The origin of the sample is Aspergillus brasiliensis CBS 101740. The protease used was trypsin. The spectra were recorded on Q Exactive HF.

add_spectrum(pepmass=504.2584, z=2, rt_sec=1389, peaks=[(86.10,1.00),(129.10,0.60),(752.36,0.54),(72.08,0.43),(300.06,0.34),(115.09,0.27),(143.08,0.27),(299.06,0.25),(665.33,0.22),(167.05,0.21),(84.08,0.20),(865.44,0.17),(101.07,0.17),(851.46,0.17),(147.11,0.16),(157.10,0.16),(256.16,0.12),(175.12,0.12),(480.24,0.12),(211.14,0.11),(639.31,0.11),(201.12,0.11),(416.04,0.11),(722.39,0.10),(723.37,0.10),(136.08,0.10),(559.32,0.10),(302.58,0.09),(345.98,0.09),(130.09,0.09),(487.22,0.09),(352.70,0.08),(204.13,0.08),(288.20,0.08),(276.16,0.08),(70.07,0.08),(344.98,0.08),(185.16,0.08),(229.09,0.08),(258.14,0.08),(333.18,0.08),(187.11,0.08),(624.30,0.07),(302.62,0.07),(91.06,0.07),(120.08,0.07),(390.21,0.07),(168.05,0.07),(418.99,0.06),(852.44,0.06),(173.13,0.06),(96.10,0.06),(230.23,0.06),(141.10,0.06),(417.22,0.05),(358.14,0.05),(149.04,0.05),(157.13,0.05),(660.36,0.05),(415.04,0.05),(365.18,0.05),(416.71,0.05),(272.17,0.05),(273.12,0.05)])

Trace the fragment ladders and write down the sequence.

The precursor ion (m/z 504.2584, charge 2+) has a neutral mass of 1006.502 Da.

y ladder from the C-terminus, baseline water + proton = 19.018:
y1 147.11: +128.09 = K
y2 276.16: +129.05 = E
y3 333.18: +57.02 = G
y4 480.24: +147.06 = F
y6 665.33: +185.09 = a gap that may be A + N, or G + Q (this step gives no order)
y7 752.36: +87.03 = S
y8 865.44: +113.08 = L/I
Intact peptide (MH+) less the final y ion: 142.07 = a mass that would fit A + A

b series (read from the N-terminus; start 1.007, a proton):
b2 143.08: +142.07 = a mass that would fit A + A
b3 256.16: +113.08 = L/I

From these steps alone: (142.07 Da)LS(185.09 Da)FGEK. L is written for L/I.

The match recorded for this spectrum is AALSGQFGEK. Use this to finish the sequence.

142.07: AA, 142.074 by calculation
185.09: GQ, 185.080 by calculation
Peptide mass: 1006.508 Da (calculated).

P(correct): 90%
Matched peaks: y1+ at 147.11, y2+ at 276.16, y3+ at 333.18, y4+ at 480.24, y6+ at 665.33, y7+ at 752.36, y8+ at 865.44, b2+ at 143.08, b3+ at 256.16, y1-H2O+ at 129.10, y1-NH3+ at 130.09, y2-H2O+ at 258.14, a2+ at 115.09, SGQ internal at 273.12, Imm-K-NH3 at 84.08, Imm-L/I at 86.10, Imm-Q at 101.07, Imm-F at 120.08